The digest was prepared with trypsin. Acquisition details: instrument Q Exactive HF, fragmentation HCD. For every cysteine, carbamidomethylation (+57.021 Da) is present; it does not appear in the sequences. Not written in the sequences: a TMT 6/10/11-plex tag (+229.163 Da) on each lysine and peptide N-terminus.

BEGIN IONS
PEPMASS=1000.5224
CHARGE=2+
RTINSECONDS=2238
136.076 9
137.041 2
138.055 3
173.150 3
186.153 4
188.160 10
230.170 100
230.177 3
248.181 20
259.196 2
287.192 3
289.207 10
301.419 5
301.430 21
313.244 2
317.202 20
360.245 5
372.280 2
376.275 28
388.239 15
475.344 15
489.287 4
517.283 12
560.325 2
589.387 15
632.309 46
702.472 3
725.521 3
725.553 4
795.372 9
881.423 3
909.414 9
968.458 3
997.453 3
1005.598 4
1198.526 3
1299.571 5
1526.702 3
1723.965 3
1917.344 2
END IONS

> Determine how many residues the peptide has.
14 residues in total.

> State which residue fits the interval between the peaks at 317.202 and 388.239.
Gap: 71.037 | Match: alanine (A) | Residue mass: 71.037

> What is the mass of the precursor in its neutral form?
1999.030 Da, the result of (m/z minus 1.00728) times 2.

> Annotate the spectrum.
cleaved tag = 230.170 | b4 = 632.309 | y1 = 376.275 | b1 = 317.202 | b2 = 388.239 | y3 = 589.387 | y2 = 475.344 | b3 = 517.283 | a1 = 289.207 | b6 = 909.414 | b5 = 795.372 | imm. Y = 136.076 | a2 = 360.245 | a3 = 489.287 | y4 = 702.472 | a6 = 881.423

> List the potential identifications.
SAEDYNSSNTLNVK (secure, 99%)

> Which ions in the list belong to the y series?
y1, y2, y3 and y4.

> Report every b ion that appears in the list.
b1, b2, b3, b4, b5 and b6.

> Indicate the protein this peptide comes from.
Serine/threonine-protein kinase PAK 1 (Pak1, O88643), residues 149 to 162.